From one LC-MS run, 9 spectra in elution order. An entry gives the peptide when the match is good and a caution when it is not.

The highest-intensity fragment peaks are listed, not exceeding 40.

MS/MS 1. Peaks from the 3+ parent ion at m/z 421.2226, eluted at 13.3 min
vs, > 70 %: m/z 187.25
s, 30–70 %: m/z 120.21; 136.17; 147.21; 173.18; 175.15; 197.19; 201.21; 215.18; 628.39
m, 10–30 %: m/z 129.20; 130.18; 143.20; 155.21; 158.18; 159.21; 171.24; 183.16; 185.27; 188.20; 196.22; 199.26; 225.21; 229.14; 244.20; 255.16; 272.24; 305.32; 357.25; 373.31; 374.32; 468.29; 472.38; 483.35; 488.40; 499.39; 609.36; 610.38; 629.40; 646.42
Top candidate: EIYRDPDVVR, fair, 80%
Peak annotations:
mz,ion
175.15,y1
373.31,y3
187.25,y3++
488.40,y4
225.21,b2-H2O
215.18,a2
136.17,Imm-Y

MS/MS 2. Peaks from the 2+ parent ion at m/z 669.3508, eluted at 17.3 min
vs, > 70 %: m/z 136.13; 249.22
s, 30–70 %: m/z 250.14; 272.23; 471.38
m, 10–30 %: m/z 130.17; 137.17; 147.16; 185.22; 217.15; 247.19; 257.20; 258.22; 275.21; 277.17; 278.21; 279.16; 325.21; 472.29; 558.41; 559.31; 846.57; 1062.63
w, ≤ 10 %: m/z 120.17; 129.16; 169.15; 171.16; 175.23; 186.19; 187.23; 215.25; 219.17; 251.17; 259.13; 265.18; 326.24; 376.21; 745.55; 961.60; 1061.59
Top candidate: YLTDTSVSPVQK, good, 90%
Error: -0.3 ppm
Peak annotations:
mz,ion
147.16,y1
275.21,y2
471.38,y4
558.41,y5
1061.59,y10
277.17,b2
129.16,y1-H2O
130.17,y1-NH3
257.20,y2-H2O
258.22,y2-NH3
249.22,a2

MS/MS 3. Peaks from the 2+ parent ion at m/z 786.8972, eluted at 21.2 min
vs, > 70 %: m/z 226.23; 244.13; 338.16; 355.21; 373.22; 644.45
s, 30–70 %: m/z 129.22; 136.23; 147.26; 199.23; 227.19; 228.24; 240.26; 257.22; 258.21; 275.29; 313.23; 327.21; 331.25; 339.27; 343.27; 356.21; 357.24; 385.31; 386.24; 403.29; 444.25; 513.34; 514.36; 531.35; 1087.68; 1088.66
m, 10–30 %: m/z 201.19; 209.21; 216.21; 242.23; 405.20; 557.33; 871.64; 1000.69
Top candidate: ENELSENIIQQQK, firm, 99%
Error: +0.5 ppm
Peak annotations:
mz,ion
147.26,y1
275.29,y2
403.29,y3
531.35,y4
644.45,y5
871.64,y7
1000.69,y8
1087.68,y9
244.13,b2
373.22,b3
257.22,y2-H2O
385.31,y3-H2O
513.34,y4-H2O
226.23,b2-H2O
355.21,b3-H2O
216.21,a2
1088.66,y9 13C

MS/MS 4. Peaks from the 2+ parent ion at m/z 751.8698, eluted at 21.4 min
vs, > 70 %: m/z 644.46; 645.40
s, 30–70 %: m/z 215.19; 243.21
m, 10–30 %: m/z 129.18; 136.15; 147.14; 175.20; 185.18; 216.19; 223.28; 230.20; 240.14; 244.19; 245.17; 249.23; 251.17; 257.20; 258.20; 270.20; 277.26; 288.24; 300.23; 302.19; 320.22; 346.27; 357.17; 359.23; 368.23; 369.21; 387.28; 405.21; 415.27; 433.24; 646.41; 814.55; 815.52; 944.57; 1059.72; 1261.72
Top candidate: LESDDEGIPSTAIR, good, 90%
Error: -0.6 ppm
Peak annotations:
mz,ion
175.20,y1
288.24,y2
359.23,y3
644.46,y6
814.55,y8
243.21,b2
270.20,y2-H2O
215.19,a2
302.19,a3

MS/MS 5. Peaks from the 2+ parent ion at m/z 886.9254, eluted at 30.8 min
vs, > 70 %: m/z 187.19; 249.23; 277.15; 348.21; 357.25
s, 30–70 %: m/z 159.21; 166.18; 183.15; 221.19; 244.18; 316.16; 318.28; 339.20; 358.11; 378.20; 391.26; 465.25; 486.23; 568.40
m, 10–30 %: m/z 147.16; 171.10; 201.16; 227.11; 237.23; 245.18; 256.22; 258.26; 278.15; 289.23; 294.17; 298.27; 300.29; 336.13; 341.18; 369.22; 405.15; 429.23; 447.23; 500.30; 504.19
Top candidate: DQNPISLDANEGQPFK, good, 90%
Error: -0.8 ppm
Peak annotations:
mz,ion
147.16,y1
294.17,y2
391.26,y3
244.18,b2
568.40,b5
227.11,b2-NH3
341.18,b3-NH3

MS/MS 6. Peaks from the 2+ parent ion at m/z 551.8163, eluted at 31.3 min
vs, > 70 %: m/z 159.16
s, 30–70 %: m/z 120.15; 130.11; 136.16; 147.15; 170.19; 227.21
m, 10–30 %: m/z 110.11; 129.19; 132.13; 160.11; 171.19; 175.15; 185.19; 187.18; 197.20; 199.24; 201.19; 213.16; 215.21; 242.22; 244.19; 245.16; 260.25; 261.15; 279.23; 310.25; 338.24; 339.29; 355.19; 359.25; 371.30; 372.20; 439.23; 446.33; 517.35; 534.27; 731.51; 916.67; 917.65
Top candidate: WGQLTASVLK, firm, 99%
Error: -0.2 ppm
Peak annotations:
mz,ion
147.15,y1
260.25,y2
359.25,y3
446.33,y4
517.35,y5
731.51,y7
916.67,y9
244.19,b2
372.20,b3
129.19,y1-H2O
130.11,y1-NH3
242.22,y2-H2O
355.19,b3-NH3
917.65,y9 13C

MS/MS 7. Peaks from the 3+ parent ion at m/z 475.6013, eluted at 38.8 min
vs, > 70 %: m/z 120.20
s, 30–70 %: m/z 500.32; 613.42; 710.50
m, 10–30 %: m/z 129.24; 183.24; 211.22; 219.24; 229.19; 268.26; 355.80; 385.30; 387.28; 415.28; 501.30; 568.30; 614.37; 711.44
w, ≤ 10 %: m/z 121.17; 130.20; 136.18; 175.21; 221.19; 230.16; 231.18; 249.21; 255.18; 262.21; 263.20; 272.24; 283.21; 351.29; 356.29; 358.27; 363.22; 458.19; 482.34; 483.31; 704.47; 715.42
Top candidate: YYLNGVDALRLK, tentative, 40%
Peak annotations:
mz,ion
715.42,y6
358.27,y6++
272.24,y7+++
710.50,b6
355.80,b6++
711.44,b6 13C

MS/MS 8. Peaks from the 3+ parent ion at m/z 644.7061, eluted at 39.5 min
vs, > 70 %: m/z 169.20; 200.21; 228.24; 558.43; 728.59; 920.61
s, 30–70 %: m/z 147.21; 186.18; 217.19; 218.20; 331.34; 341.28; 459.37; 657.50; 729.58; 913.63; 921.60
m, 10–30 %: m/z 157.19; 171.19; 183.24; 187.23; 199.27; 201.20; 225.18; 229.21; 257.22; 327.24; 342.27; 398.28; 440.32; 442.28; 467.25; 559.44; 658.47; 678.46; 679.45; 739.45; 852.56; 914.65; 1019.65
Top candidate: NLLLHSAGGGVGQAVVQLAK, firm, 99%
Error: +0.6 ppm
Peak annotations:
mz,ion
147.21,y1
218.20,y2
331.34,y3
459.37,y4
558.43,y5
657.50,y6
728.59,y7
913.63,y9
228.24,b2
341.28,b3
171.19,b3++
678.46,b6
920.61,b10
1019.65,b11
442.28,y4-NH3
200.21,a2 or y2-H2O
559.44,y5 13C
658.47,y6 13C
729.58,y7 13C
914.65,y9 13C
921.60,b10 13C

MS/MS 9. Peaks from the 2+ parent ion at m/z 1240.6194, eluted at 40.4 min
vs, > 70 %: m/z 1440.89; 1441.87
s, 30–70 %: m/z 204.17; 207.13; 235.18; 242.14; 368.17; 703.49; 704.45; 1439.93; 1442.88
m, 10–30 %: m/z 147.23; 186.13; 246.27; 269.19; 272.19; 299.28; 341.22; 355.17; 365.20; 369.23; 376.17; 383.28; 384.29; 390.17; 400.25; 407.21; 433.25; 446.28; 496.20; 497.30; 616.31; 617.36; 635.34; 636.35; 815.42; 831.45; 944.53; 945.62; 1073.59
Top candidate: AYETGLQYDPGNVQLQSGLAEVK, good, 90%
Error: +0.5 ppm
Peak annotations:
mz,ion
147.23,y1
246.27,y2
446.28,y4
616.31,y6
703.49,y7
831.45,y8
944.53,y9
1439.93,y14
235.18,b2
635.34,b6
617.36,b6-H2O
207.13,a2

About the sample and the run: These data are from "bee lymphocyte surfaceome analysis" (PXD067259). Species sampled: Apis mellifera. The study maps the cell surface proteome (surfaceome) of honey bee hemocytes to catalogue proteins that mediate immune cell interactions. Hemocytes were shaved with trypsin to release surface peptides, which were analysed by shotgun proteomics alongside transcriptomics. Recorded for this sample: material: hemocytes; extract: cell-surface tryptic shaving peptides. Peptides were generated by digestion with trypsin. Instrument used: Orbitrap Exploris 240. Fragmentation used: HCD. Fragments were measured at unit resolution, so match them within 0.5 m/z.